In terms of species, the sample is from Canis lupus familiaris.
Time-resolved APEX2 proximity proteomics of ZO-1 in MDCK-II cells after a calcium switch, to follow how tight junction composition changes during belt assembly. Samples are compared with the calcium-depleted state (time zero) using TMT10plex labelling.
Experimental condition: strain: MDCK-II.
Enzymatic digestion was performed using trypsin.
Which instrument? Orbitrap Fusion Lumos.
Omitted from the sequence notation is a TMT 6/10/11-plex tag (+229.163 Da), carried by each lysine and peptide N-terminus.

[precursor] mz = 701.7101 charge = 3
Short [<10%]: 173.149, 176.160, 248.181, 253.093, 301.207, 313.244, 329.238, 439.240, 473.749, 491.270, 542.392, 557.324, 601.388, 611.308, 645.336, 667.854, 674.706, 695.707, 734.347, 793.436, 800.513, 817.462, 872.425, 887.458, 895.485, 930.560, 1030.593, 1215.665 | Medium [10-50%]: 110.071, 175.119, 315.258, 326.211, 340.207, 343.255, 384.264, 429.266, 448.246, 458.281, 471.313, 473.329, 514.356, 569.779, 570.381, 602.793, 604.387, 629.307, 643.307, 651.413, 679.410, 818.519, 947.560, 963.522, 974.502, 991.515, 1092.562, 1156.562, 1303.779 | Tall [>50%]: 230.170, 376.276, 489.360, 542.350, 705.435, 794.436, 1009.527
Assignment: AQLHDTNM(+15.99)ELTDLK
Match probability: 99%
PTMs: oxidation on M8; Elemental formula: C84[13C]8H153N21[15N]2O30S; Calculated mass: 2102.1084 Da; Mass error: +0.1 ppm; Bond coverage: 13 of 13; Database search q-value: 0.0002; Protein: Protein phosphatase 1 regulatory subunit (PPP1R12A, A0A8P0T912); Location: 986-999; Protein's organism: Canis lupus; Neutral mass: 2102.108 Da; Residues the ladder does not order: none
Identified fragments: 110.071 H immonium; 230.170 intact tag; 253.093 internal-HD; 301.207 b1; 340.207 b4++; 376.276 y1; 429.266 b2; 439.240 b6-H2O++; 448.246 b6++; 489.360 y2; 514.356 a3; 542.350 b3; 569.779 b8-H2O++; 604.387 y3; 643.307 b9++; 651.413 a4; 679.410 b4; 695.707 parent-H2O+++; 705.435 y4; 794.436 b5; 800.513 y5-H2O; 818.519 y5; 895.485 b6; 947.560 y6; 991.515 b7-H2O; 1009.527 b7; 1030.593 y7-CH4SO; 1092.562 b8-CH4SO; 1156.562 b8